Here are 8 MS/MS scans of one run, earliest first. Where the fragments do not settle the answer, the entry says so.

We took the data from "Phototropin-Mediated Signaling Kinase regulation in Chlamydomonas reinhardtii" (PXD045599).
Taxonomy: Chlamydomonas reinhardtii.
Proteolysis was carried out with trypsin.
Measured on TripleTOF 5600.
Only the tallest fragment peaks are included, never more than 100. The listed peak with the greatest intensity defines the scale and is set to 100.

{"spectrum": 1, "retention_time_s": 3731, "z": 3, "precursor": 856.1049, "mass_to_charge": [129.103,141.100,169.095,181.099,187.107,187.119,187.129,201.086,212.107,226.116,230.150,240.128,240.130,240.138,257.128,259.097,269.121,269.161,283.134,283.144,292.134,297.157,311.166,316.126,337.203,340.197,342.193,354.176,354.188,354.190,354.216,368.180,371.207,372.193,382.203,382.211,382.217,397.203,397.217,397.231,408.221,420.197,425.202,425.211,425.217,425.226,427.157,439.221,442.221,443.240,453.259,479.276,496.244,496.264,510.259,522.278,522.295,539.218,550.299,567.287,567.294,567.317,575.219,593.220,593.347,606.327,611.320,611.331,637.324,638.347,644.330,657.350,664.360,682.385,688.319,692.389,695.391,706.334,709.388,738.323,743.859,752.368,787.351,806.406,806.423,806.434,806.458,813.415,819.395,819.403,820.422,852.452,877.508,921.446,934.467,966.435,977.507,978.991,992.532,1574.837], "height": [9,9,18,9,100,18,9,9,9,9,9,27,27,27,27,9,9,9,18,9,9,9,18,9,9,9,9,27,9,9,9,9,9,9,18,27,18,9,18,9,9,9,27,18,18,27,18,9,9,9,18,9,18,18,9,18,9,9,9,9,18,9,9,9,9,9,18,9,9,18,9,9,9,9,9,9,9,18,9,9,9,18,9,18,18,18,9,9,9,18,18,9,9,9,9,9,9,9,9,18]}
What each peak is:
187.107 y2
240.138 y3-H2O
611.320 y8
752.368 b16++
297.157 y4-H2O
372.193 y5
567.287 b10++
575.219 b5-H2O
593.220 b5
688.319 b14++
743.859 b16-NH3++
819.395 b7
934.467 b21-NH3++
992.532 y13
Putative peptide: KSM(+15.99)DDLITNVGAGGGAAPAAAAPAAGGAPA - 0.90
Modified residues: oxidation on M3
Molecular formula: C107H176N32O39S
Species: Chlamydomonas reinhardtii

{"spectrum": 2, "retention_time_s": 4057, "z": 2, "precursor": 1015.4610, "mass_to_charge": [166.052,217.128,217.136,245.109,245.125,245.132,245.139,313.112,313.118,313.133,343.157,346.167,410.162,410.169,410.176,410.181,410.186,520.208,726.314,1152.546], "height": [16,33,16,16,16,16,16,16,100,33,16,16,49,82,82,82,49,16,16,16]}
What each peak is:
313.118 y2
410.176 y3
166.052 y1
343.157 b4
Putative peptide: GGLDFTKDDENVNSQPFM(+15.99) - 0.60; another sequence or form - 0.40

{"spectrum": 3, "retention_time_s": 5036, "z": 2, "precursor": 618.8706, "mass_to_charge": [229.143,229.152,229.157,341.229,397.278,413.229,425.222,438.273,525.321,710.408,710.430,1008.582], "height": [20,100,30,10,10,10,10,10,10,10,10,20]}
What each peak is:
229.152 y2
1008.582 b12
397.278 b4
710.430 b9
Putative peptide: VALLGAAGGIGQPL - 0.60; another sequence or form - 0.40

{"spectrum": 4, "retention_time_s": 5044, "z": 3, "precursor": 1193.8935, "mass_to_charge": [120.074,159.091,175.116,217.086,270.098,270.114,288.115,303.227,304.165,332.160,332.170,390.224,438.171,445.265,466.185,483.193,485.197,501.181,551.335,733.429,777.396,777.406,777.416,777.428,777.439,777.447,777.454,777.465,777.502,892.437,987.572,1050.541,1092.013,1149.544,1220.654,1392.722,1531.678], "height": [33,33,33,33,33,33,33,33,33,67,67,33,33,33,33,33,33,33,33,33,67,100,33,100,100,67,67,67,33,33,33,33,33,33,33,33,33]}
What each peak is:
777.428 y6
332.160 internal-PAY
332.170 y5-NH3++
159.091 Imm-W
175.116 y1
217.086 b2
551.335 y4
892.437 y7
1050.541 y9
1092.013 y20++
1220.654 y11
1392.722 y13
Putative peptide: SENSTPAYLTGEFPGDYGWDTAGLSADPETFKR - 0.90
Modified residues: none
Molecular formula: C159H227N39O56

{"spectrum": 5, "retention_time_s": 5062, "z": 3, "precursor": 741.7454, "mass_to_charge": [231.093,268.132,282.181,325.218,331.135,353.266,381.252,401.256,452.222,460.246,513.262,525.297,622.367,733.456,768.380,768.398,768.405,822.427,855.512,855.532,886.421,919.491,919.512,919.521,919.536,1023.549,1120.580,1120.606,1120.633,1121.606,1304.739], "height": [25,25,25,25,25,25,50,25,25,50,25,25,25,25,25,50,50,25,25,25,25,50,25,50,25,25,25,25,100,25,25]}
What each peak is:
460.246 y8++
919.491 y8
282.181 internal-PAL
513.262 internal-PSNLT
733.456 b8
822.427 y7
1120.606 b13
1121.606 b13 iso1
1304.739 b15
Putative peptide: APALPGLIGGSADLAPSNLTLM(+15.99)K - 0.60; another sequence or form - 0.40

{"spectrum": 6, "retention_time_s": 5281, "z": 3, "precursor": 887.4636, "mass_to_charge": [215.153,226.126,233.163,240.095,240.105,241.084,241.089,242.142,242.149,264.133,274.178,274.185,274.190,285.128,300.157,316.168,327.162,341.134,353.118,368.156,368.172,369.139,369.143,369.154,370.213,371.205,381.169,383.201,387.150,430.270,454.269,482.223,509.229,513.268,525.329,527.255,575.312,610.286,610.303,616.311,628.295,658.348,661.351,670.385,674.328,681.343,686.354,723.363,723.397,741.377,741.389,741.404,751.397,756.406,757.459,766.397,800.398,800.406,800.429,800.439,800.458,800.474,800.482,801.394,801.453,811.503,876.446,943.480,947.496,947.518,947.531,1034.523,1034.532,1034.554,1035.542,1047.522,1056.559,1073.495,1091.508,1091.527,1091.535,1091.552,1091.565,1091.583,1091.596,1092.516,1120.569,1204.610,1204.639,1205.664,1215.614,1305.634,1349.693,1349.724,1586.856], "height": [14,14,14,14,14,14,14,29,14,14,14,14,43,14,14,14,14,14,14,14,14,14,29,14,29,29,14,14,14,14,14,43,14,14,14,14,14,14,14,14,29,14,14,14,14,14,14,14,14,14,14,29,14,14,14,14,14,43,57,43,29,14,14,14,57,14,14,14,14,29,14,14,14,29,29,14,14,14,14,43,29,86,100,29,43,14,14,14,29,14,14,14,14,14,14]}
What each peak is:
1091.552 y10
800.429 y7
482.223 b4-H2O
628.295 b5
1204.639 y11
240.095 b2-H2O
241.084 b2-NH3
274.185 y2
300.157 internal-PTT
316.168 internal-PAF
369.139 b3-H2O
387.150 b3
575.312 y5
610.286 b5-H2O
686.354 y6-NH3
723.363 b6-H2O
741.377 b6
876.446 y16++
947.496 y8
1034.523 y9
Putative peptide: EQQ(+0.98)LQLPAFPTTTIGSFPQTAEVR - 0.50; EQ(+0.98)QLQLPAFPTTTIGSFPQTAEVR - 0.40
Same sequence; the site is what is uncertain.
Species: Chlamydomonas reinhardtii

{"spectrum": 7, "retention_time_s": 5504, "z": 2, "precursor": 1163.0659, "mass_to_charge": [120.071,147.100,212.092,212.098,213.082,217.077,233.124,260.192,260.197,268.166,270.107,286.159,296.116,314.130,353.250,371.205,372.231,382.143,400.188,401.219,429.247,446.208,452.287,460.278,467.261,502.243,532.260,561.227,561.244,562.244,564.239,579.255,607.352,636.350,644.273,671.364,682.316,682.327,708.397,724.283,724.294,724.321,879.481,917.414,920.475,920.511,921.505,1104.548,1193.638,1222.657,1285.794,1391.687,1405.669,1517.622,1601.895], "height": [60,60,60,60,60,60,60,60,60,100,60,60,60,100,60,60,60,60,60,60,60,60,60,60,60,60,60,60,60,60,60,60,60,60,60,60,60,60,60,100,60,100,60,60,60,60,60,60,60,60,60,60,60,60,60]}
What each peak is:
233.124 a2
260.197 y2
460.278 y4
607.352 y5
708.397 y6
724.294 b7
920.475 y8
1104.548 b11
1391.687 y13
Putative peptide: YPGGSFDPLGLADDPDTFAELK - 0.90
Modified residues: none
Molecular formula: C106H153N23O36
Species: Chlamydomonas reinhardtii

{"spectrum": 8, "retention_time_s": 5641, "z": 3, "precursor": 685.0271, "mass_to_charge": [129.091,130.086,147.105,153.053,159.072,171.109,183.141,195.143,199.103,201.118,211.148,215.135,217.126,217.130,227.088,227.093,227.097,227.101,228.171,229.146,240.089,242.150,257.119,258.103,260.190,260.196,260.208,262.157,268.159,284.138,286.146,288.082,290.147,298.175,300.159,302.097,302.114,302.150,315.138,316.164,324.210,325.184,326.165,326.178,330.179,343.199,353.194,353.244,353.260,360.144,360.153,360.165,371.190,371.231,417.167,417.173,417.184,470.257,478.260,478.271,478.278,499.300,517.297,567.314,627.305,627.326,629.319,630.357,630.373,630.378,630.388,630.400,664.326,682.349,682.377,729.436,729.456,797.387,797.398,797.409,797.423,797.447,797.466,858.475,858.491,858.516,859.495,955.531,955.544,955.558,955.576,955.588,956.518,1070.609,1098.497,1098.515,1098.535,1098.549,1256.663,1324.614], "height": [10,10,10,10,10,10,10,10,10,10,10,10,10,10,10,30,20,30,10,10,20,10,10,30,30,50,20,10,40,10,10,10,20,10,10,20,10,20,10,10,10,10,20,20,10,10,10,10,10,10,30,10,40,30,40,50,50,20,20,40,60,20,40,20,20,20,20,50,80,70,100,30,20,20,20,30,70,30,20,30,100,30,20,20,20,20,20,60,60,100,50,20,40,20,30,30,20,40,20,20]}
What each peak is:
797.423 b8
630.378 y5
729.456 y6
478.278 y8++
955.544 y8
260.196 y2
417.173 b4
371.190 internal-LQE
517.297 y4
360.153 internal-PFD
371.231 y3-H2O
1098.515 b11
302.097 internal-ADD
302.150 b3
470.257 internal-EVLQ
567.314 internal-PEVLQ
627.305 b6
858.491 y7
859.495 y7 iso1
1324.614 b13
130.086 y1-NH3
242.150 internal-GLA
284.138 b3-H2O
Putative peptide: GPFDPLGLADDPEVLQELK - 0.99
Modified residues: none
Molecular formula: C93H145N21O31
Species: Chlamydomonas reinhardtii